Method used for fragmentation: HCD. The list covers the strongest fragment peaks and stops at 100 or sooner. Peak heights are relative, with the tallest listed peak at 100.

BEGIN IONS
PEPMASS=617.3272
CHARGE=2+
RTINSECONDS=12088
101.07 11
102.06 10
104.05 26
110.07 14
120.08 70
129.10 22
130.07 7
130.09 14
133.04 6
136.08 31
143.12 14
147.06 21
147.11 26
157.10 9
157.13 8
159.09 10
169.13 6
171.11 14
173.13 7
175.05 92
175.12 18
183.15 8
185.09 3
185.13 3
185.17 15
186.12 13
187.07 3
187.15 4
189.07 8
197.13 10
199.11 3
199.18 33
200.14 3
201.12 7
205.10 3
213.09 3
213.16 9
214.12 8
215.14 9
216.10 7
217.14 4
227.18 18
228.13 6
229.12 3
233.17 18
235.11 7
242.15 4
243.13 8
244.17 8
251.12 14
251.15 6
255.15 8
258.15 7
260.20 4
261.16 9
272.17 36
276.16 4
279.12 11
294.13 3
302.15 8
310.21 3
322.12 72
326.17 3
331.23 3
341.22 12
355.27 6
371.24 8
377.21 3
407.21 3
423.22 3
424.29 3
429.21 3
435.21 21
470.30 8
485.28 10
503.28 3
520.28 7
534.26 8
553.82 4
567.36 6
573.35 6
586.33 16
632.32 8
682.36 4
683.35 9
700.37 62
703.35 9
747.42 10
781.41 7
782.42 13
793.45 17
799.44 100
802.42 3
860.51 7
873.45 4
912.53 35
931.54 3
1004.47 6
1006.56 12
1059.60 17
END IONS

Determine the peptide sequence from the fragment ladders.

The precursor ion (m/z 617.3272, charge 2+) has a neutral mass of 1232.640 Da.

The y ions, taken from the C-terminus, build up from water plus a proton (19.018):
y1 175.12: +156.10 = R
y2 272.17: +97.05 = P
y3 371.24: +99.07 = V
y4 485.28: +114.04 = N
y5 586.33: +101.05 = T
y6 700.37: +114.04 = N
y7 799.44: +99.07 = V
y8 912.53: +113.09 = L/I
y9 1059.60: +147.07 = F
Interval from the last y ion to the full peptide (MH+): 174.05 = possibly S + S

b series | from N-terminus | start H+ (1.007):
b? 175.05: +174.04 = residues not identified by this step
b? 322.12: +147.07 = F
b? 435.21: +113.09 = L/I

Together the steps give (174.04 Da)FLVNTNVPR, with each open stretch written as its mass. I and L are not distinguished.

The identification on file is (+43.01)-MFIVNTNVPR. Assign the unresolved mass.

- (+43.01)-M: calculated 174.046, observed 174.04
Calculated mass 1232.634 Da; observed 1232.640 Da.

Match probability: 0.99
Explained peaks: 104.05: immonium M, 120.08: immonium F, 147.06: a1, 169.13: int. VP-CO, 175.05: b1, 175.12: y1, 185.17: int. IV-CO, 186.12: int. VN-CO, 197.13: int. VP, 213.16: int. IV, 214.12: int. VN, 216.10: int. NT, 233.17: int. FI-CO, 255.15: y2-NH3, 261.16: int. FI, 272.17: y2, 294.13: a2, 322.12: b2, 371.24: y3, 407.21: a3, 429.21: int. VNTN, 435.21: b3, 485.28: y4, 586.33: y5, 682.36: y6-H2O, 683.35: y6-NH3, 700.37: y6, 782.42: y7-NH3, 799.44: y7, 912.53: y8, 1059.60: y9